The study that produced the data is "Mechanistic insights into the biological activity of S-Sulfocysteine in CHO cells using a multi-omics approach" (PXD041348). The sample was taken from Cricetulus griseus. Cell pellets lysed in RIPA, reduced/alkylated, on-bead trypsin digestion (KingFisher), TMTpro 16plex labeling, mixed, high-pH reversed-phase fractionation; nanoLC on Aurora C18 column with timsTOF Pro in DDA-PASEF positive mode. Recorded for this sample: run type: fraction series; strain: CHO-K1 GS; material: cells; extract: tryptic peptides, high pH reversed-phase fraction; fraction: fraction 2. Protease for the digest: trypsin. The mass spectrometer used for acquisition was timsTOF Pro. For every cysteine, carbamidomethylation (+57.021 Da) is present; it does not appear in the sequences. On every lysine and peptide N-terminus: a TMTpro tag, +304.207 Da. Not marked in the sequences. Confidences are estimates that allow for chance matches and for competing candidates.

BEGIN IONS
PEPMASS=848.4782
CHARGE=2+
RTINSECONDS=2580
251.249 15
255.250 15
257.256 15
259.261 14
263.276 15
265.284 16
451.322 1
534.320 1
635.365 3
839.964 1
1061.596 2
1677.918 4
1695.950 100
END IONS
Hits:
* QTTPQQQEK [90%]
PTMs: only the fixed ones; Chemical formula: C60[13C]14H124N16[15N]4O24; Monoisotopic mass: 1694.9448 Da; Matched intensity: 53%; Bond coverage: 3 of 8; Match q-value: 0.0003; Residues whose order the peaks leave open: Q1-T2, P4-E8
Explained peaks:
451.322,y1+
534.320,b2+
635.365,b3+
839.964,precursor-NH3++
1061.596,y6+
1695.950,precursor+